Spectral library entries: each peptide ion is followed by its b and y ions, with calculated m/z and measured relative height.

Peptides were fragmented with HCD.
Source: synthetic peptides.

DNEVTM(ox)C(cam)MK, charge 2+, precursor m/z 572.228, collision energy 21
147.113	80	y1
230.077	290	b2
278.153	30	y2
359.120	440	b3
393.171	10	y6++
438.184	90	y3
457.693	40	y7++
458.188	200	b4
514.714	30	y8++
559.236	30	b5
585.219	150	y4
686.267	999	y5
785.335	480	y6
914.378	270	y7
997.342	20	b8

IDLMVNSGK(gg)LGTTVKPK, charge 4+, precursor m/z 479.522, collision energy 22
147.113	40	y1
229.118	809	b2
244.166	80	y2
286.692	40	y5++
337.216	30	y6++
342.202	180	b3
365.727	50	y7++
372.261	40	y3
381.568	20	y10+++
410.579	80	y11+++
422.269	90	y8++
448.593	100	y12+++
471.329	50	y4
473.243	200	b4
481.616	210	y13+++
525.296	400	y14+++
543.338	60	y9++
557.975	20	b15+++
562.991	919	y15+++
571.848	230	y10++
572.377	130	y5
601.333	509	y16+++
615.364	360	y11++
672.386	749	y12++
686.354	30	b6
721.920	999	y13++
730.446	110	y7
787.440	619	y14++
843.530	30	y8

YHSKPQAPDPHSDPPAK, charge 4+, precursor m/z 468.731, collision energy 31
147.113	70	y1
218.150	30	y2
301.130	380	b2
315.203	100	y3
376.190	130	y7++
388.162	40	b3
406.706	70	b7++
412.255	999	y4
424.717	320	y8++
455.233	20	b8++
487.557	50	b13+++
512.746	340	b9++
519.908	10	b14+++
527.282	10	y5
614.314	130	y6
730.831	10	b13++
741.368	30	b6
751.373	50	y7
812.405	50	b7

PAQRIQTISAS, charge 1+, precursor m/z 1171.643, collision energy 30
453.257	987	b4
566.341	404	b5
694.399	214	b6
795.447	226	b7
908.531	321	b8
1066.600	999	b10

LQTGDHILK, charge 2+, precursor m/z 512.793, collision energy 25
147.113	70	y1
242.150	450	b2
260.197	50	y2
343.198	40	b3
373.281	20	y3
392.222	20	y7++
456.251	130	y8++
510.340	60	y4
625.367	10	y5
652.305	20	b6
682.388	150	y6
783.436	999	y7
878.473	60	b8
911.495	40	y8

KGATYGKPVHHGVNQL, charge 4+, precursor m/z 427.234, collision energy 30
132.102	220	y1
186.124	100	b2
257.161	20	b3
353.698	40	b7++
392.881	30	b11+++
402.224	20	b8++
411.888	200	b12+++
444.911	190	b13+++
450.242	20	y12+++
451.758	20	b9++
482.925	999	b14+++
483.925	50	y13+++
521.272	70	b5
525.611	190	b15+++
526.611	20	y15+++
578.293	110	b6
588.817	80	b11++
617.328	60	b12++
666.862	100	b13++
667.352	70	y6
706.388	100	b7
723.884	220	b14++
725.383	20	y13++

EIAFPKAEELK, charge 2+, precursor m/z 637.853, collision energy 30
147.113	170	y1
243.134	210	b2
260.197	220	y2
314.171	320	b3
389.239	30	y3
407.737	190	y7++
461.239	40	b4
481.271	180	y8++
516.790	210	y9++
518.282	20	y4
573.332	80	y10++
589.319	80	y5
717.414	60	y6
814.467	999	y7
886.467	70	b8
961.535	210	y8
1015.509	130	b9
1032.572	450	y9
1128.594	30	b10

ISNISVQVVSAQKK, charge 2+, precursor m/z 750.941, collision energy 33
147.113	100	y1
201.123	150	b2
275.208	100	y2
315.166	689	b3
403.266	80	y3
428.250	130	b4
474.303	120	y4
515.282	70	b5
537.319	60	y10++
561.336	340	y5
593.861	50	y11++
614.351	50	b6
650.883	90	y12++
660.404	320	y6
694.399	120	y13++
759.472	270	y7
887.531	470	y8
986.599	360	y9
1073.631	999	y10
1186.715	120	y11
1300.758	50	y12

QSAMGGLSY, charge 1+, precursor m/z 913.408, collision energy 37
182.081	200	y1
216.098	919	b2
287.135	999	b3
475.197	20	b5
532.218	30	b6
627.281	110	y6
732.334	30	b8

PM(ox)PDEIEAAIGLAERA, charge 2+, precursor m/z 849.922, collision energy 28
245.095	999	b2
246.156	20	y2
375.199	10	y3
446.236	50	y4
457.175	40	b4
559.320	20	y5
586.218	70	b5
616.341	140	y6
699.302	50	b6
727.878	210	y14++
729.425	80	y7
800.462	90	y8
801.396	70	y15++
805.398	20	b15++
828.344	30	b7
871.500	110	y9
899.382	20	b8
970.419	30	b9
1000.542	170	y10
1083.503	30	b10
1113.626	90	y11
1242.669	70	y12
1357.696	20	y13
1454.749	719	y14

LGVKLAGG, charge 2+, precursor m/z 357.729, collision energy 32
133.061	300	y2
171.113	240	b2
204.098	70	y3
270.181	180	b3
317.182	100	y4
398.276	999	b4
445.277	589	y5
511.360	60	b5
544.345	180	y6
582.397	40	b6
601.367	509	y7
639.419	20	b7

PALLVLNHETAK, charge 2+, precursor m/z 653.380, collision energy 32
147.113	140	y1
169.097	979	b2
218.150	60	y2
282.181	999	b3
319.198	100	y3
395.265	460	b4
406.717	20	y7++
448.240	70	y4
456.251	60	y8++
494.334	180	b5
512.793	90	y9++
544.809	30	b10++
569.335	200	y10++
585.299	130	y5
604.854	100	y11++
607.418	40	b6
699.342	280	y6
812.426	599	y7
858.520	20	b8
911.495	659	y8
987.562	40	b9
1024.579	430	y9
1088.610	20	b10
1137.663	240	y10
1159.647	20	b11
1208.700	100	y11

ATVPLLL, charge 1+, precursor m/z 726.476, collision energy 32
132.102	20	y1
173.092	30	b2
245.186	360	y2
358.270	40	y3
369.213	110	b4
455.323	999	y4
482.297	50	b5
554.391	60	y5
595.381	20	b6

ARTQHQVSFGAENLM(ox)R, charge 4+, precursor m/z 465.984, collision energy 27
175.119	70	y1
218.123	30	y3++
275.144	20	y4++
322.154	180	y2
339.666	10	y5++
361.688	170	b6++
371.525	10	b10+++
411.222	170	b7++
435.238	150	y3
454.738	280	b8++
457.252	30	b4
528.273	80	b9++
549.281	290	y4
556.783	999	b10++
592.302	390	b11++
594.311	80	b5
597.297	50	y15+++
656.823	170	b12++
678.324	80	y5
713.845	100	b13++
722.369	50	b6
821.438	50	b7
908.470	20	b8